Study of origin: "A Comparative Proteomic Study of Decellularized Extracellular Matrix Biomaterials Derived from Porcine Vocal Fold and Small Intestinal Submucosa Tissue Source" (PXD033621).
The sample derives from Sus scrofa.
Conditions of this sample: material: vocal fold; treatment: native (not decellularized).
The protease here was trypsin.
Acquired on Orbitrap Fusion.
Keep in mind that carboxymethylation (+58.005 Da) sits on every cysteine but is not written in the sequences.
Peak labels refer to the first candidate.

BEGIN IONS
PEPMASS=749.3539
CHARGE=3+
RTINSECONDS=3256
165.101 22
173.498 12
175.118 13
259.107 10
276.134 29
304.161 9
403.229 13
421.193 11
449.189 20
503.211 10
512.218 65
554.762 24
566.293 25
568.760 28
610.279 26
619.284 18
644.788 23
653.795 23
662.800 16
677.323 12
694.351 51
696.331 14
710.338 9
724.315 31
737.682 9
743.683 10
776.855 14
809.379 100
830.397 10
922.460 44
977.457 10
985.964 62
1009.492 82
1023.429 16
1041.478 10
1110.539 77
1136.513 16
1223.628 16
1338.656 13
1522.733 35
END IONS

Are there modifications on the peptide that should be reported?
No reportable modification.

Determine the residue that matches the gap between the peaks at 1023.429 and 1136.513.
With a residue mass of 113.084, leucine or isoleucine (L/I) matches the gap of 113.084.

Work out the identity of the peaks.
175.118 (y1 +R) | 304.161 (y2 +E) | 403.229 (y3 +V) | 566.293 (y4 +Y) | 694.351 (y5 +Q) | 809.379 (y6 +D) | 922.460 (y7 +L) | 1009.492 (y8 +S) | 1110.539 (y9 +T) | 1223.628 (y10 +I) | 1338.656 (y11 +D) | 1522.733 (y13 +PS) | 830.397 (y14++ +H) | 985.964 (y17++ +SSH) | 276.134 (b2 +FQ) | 724.315 (b6) | 1023.429 (b9 +PSD) | 512.218 (b9++) | 1136.513 (b10 +I) | 568.760 (b10++) | 619.284 (b11++ +T) | 662.800 (b12++ +S) | 776.855 (b14++ +LD) | 677.323 (y5-NH3) | 977.457 (y17-NH3++) | 1041.478 (y18-NH3++) | 259.107 (b2-NH3) | 503.211 (b9-H2O++) | 610.279 (b11-H2O++) | 653.795 (b12-H2O++) | 710.338 (b13-H2O++) | 743.683 (precursor-NH3+++) | 449.189 (SSHH internal)

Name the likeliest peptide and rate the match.
FQSSHHPSDITSLDQYVER
Certainty: 0.99

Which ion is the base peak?
What appears at m/z 809.379 is y6, namely the last 6 residues (DQYVER), charge 1+.

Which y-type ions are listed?
y1, y2, y3, y4, y5, y6, y7, y8, y9, y10, y11, y13, y14 and y17.

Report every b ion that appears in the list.
b2, b6, b9, b10, b11, b12 and b14.

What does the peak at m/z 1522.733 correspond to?
mz=1522.733; ion=y13; description=the last 13 residues (PSDITSLDQYVER), charge 1+